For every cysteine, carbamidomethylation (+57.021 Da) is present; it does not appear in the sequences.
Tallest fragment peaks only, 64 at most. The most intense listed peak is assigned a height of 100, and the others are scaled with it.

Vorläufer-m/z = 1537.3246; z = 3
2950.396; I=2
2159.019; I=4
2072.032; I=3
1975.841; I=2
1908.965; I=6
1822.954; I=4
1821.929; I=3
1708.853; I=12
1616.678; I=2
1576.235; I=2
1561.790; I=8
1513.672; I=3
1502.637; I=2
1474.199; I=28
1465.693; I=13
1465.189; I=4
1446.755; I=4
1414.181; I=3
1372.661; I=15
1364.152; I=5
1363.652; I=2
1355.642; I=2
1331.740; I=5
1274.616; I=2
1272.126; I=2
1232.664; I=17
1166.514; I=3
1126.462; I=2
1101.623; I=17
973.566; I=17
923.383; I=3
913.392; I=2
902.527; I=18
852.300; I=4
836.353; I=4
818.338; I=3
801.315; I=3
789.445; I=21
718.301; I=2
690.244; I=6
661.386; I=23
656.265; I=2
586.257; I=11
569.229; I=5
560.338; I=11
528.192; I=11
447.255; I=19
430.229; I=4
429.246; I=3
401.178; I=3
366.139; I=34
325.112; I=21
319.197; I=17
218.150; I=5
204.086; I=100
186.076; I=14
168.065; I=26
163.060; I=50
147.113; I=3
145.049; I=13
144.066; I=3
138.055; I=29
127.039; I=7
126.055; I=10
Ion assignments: 147.11 is y1, 218.15 is y2, 319.20 is y3, 447.26 is y4, 560.34 is y5, 661.39 is y6, 789.45 is y7, 902.53 is y8, 973.57 is y9, 1101.62 is y10, 1232.66 is y11, 1331.74 is y12, 1446.76 is y13, 1561.79 is y14, 1708.85 is y15, 1821.93 is y16, 1908.97 is y17, 2072.03 is y18, 1272.13 is y23^2+, 401.18 is b4, 586.26 is b6, 836.35 is b8, 923.38 is b9, 429.25 is y4-H2O, 430.23 is y4-NH3, 569.23 is b6-NH3, 656.27 is b7-NH3, 818.34 is b8-H2O, 1166.51 is b11-NH3, 138.06 is HexNAc fragment oxonium, 144.07 is HexNAc fragment oxonium, 168.07 is HexNAc-2H2O oxonium, 186.08 is HexNAc-H2O oxonium, 204.09 is HexNAc oxonium, 366.14 is HexHexNAc oxonium, 528.19 is Hex2HexNAc oxonium, 1372.66 is Y0^2+, 1474.20 is Y1^2+
Best hit: NSQAN[Glycan:HexNAc2Hex9]ASYSLFDDVMQALQTLQTAK selected as M+1
Conf.: 90%
PTMs: an N-glycan of composition HexNAc2Hex9 on N5; Chemical formula: C187H302N34O97S; Monoisotopic mass: 4607.9465 Da; Share of listed intensity explained: 75%; Bond coverage: 21 of 24; From protein: Glucan 1,3-beta-glucosidase BGL2 (BGL2, Q5AMT2); Protein positions: 193-217; Taxon: Candida albicans; Observed mass: 4608.952 Da (M+1 peak)

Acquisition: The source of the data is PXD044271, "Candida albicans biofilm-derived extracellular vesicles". Sample origin: Candida albicans. Sample conditions: strain: SC5314; material: biofilm-derived extracellular vesicles; medium: RPMI 1640 with HEPES; time: 48 h biofilm growth. Peptides were produced with trypsin as the protease. The spectra were recorded on Q Exactive HF.